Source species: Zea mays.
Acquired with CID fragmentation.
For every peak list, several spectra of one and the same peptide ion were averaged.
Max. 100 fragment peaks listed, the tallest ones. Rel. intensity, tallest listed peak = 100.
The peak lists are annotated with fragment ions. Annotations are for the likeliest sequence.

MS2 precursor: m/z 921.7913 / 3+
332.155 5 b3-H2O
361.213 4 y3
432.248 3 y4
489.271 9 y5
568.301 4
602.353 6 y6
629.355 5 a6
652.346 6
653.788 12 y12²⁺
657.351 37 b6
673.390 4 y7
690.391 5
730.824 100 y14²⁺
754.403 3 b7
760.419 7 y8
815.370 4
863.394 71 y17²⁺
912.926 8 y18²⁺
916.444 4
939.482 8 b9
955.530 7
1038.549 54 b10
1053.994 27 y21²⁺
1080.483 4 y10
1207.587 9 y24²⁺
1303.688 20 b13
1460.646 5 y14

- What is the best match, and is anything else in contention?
  YSVPPLPGQVPPAPGPEC(cam)C(cam)SALGAVSR - 99%

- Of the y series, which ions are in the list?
  y3, y4, y5, y6, y7, y8, y10, y12, y14, y17, y18, y21 and y24.

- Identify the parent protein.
  Anther-specific protein MZm3-3 (O82106), residues 58 to 84.

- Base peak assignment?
  Ion y14²⁺ is the peak at m/z 730.824: the last 14 residues (PGPECCSALGAVSR), charge 2+.